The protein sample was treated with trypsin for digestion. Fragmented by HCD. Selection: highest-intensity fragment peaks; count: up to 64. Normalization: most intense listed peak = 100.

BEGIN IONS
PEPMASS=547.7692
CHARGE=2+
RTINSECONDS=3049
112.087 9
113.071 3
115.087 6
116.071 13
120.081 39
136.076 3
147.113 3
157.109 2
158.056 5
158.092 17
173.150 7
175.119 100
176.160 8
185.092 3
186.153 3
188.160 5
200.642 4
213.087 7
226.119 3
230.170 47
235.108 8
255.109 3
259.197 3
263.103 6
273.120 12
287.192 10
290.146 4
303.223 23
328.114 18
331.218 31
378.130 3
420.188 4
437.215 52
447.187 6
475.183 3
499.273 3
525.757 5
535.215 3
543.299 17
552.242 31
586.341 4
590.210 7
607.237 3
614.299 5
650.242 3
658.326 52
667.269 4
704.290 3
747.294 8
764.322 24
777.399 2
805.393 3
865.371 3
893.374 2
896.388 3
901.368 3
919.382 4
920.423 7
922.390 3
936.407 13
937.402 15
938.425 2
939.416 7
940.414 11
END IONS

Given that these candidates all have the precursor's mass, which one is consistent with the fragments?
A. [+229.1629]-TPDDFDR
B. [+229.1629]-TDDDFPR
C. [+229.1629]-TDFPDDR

The answer is [+229.1629]-TPDDFDR, option A. The b and y ion matches total 11 for A, 4 for B and 6 for C.

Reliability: 99%
What each peak is:
175.12,y1 +R
290.15,y2 +D
437.22,y3 +F
552.24,y4 +D
667.27,y5 +D
764.32,y6 +P
331.22,b1 +[+229.1629]-T
543.30,b3 +PD
658.33,b4 +D
805.39,b5 +F
920.42,b6 +D
157.11,y1-H2O
158.09,y1-NH3
273.12,y2-NH3
420.19,y3-NH3
535.22,y4-NH3
650.24,y5-NH3
747.29,y6-NH3
303.22,a1
777.40,a5
185.09,int(PD-CO)
213.09,int(PD)
235.11,int(DF-CO)
263.10,int(DF)
328.11,int(PDD)
378.13,int(DDF)
475.18,int(PDDF)
590.21,int(PDDFD)
112.09,imm. R-NH3
120.08,imm. F
230.17,cleaved tag